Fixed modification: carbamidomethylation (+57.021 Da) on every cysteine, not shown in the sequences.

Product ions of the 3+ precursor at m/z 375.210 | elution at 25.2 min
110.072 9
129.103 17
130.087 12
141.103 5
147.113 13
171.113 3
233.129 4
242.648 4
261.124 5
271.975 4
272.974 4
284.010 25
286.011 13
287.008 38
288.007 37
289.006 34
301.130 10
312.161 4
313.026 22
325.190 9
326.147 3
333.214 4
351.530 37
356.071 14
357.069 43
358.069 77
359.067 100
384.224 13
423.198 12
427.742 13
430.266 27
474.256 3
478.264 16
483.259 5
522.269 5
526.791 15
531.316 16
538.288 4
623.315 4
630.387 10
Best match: APTSHVTPSVK (prob. 99%)
Mods: none
Backbone bonds with an ion: 9 of 10
Species: Homo sapiens
Neutral mass: 1122.608 Da
Order taken from the database: S9-V10
Identified fragments:
110.072 9 immonium H
129.103 17 y1-18
130.087 12 y1-17
141.103 5 a2
147.113 13 y1
171.113 3 n/a
233.129 4 n/a
242.648 4 n/a
261.124 5 n/a
271.975 4 n/a
272.974 4 n/a
284.010 25 n/a
286.011 13 n/a
287.008 38 n/a
288.007 37 n/a
289.006 34 n/a
301.130 10 n/a
312.161 4 n/a
313.026 22 n/a
325.190 9 n/a
326.147 3 int TSH
333.214 4 y3
351.530 37 y10(3+)
356.071 14 n/a
357.069 43 n/a
358.069 77 n/a
359.067 100 n/a
384.224 13 y7(2+)
423.198 12 int PTSH
427.742 13 y8(2+)
430.266 27 y4
474.256 3 n/a
478.264 16 y9(2+)
483.259 5 n/a
522.269 5 int PTSHV
526.791 15 y10(2+)
531.316 16 y5
538.288 4 n/a
623.315 4 int PTSHVT
630.387 10 y6

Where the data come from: Sample organism: Homo sapiens. Fragmentation type: HCD.